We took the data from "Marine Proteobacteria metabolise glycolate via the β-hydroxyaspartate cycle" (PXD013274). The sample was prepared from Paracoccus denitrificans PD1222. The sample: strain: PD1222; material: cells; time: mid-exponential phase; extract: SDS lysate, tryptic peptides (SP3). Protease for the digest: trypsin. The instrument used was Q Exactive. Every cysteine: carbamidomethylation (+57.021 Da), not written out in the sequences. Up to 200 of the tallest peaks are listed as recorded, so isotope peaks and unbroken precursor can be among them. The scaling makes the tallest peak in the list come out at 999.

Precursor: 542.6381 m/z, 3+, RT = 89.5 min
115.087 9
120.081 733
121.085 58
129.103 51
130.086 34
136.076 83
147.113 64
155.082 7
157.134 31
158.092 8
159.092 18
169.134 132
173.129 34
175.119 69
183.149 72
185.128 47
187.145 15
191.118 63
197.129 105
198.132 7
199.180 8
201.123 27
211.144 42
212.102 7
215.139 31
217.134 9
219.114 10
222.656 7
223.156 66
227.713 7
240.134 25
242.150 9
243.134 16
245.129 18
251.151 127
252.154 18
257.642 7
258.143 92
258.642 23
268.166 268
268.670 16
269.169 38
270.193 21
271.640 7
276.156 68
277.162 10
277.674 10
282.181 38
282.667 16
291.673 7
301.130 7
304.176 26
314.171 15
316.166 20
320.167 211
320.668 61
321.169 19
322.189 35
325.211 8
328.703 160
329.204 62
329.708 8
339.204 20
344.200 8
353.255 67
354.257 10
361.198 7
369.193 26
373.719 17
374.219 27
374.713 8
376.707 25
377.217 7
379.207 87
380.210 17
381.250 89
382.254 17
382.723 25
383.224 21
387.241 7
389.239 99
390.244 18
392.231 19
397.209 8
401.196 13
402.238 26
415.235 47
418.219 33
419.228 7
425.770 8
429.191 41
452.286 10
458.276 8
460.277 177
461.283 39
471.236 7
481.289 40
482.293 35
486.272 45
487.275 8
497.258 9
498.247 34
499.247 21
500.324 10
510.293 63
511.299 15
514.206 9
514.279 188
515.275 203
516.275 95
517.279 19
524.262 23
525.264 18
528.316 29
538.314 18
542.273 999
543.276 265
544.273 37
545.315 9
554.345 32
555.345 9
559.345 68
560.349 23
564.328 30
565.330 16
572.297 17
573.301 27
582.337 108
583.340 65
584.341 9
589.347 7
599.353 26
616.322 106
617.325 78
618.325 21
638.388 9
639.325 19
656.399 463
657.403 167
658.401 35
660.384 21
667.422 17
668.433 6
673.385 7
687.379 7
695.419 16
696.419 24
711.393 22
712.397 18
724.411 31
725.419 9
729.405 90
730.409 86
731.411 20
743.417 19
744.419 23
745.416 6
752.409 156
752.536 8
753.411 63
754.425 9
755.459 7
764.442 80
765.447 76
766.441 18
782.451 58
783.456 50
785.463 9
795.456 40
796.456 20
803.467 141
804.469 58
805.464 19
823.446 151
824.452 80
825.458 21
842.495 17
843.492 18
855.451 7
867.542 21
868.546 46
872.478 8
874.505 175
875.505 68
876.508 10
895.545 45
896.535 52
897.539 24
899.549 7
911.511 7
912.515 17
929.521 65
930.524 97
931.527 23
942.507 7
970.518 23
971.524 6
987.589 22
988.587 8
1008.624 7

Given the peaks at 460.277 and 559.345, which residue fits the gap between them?
A difference of 99.068 is observed; it matches valine (V), residue mass 99.068.

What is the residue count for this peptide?
Number of residues: 15.

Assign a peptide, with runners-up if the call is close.
HLAGYPLAFPVAIEK - firm

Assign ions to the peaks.
147.113 (y1), 276.156 (y2), 389.239 (y3), 460.277 (y4), 559.345 (y5), 656.399 (y6), 328.703 (y6++), 803.467 (y7), 402.238 (y7++), 874.505 (y8), 987.589 (y9), 251.151 (b2), 322.189 (b3), 379.207 (b4), 271.640 (b5++), 639.325 (b6), 320.167 (b6++), 752.409 (b7), 376.707 (b7++), 823.446 (b8), 970.518 (b9), 129.103 (y1-H2O), 130.086 (y1-NH3), 258.143 (y2-H2O), 638.388 (y6-H2O), 785.463 (y7-H2O), 304.176 (b3-H2O), 361.198 (b4-H2O), 524.262 (b5-H2O), 223.156 (a2), 724.411 (a7), 795.456 (a8), 157.134 (internal LA-CO), 169.134 (internal PV-CO), 183.149 (internal PL-CO), 185.128 (internal LA), 191.118 (internal AF-CO), 197.129 (internal PV), 211.144 (internal PL), 215.139 (internal IE-CO), 217.134 (internal FP-CO), 219.114 (internal AF), 242.150 (internal LAG), 243.134 (internal IE), 245.129 (internal FP), 268.166 (internal PVA), 282.181 (internal PLA), 314.171 (internal AIE), 316.166 (internal AFP), 344.200 (internal FPV), 381.250 (internal PVAI), 415.235 (internal AFPV), 510.293 (internal PVAIE), 120.081 (imm(F)), 136.076 (imm(Y)), 121.085 (imm(F) isotope), 198.132 (internal PV isotope), 252.154 (b2 isotope), 269.169 (internal PVA isotope), 277.162 (y2 isotope), 320.668 (b6++ isotope), 321.169 (b6++ 2nd isotope), 329.204 (y6++ isotope), 329.708 (y6++ 2nd isotope), 380.210 (b4 isotope), 382.254 (internal PVAI isotope), 390.244 (y3 isotope), 461.283 (y4 isotope), 511.299 (internal PVAIE isotope), 560.349 (y5 isotope), 657.403 (y6 isotope), 658.401 (y6 2nd isotope), 725.419 (a7 isotope), 753.411 (b7 isotope), 796.456 (a8 isotope), 804.469 (y7 isotope), 824.452 (b8 isotope), 825.458 (b8 2nd isotope), 875.505 (y8 isotope), 876.508 (y8 2nd isotope), 971.524 (b9 isotope), 988.587 (y9 isotope)

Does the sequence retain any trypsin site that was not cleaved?
Zero.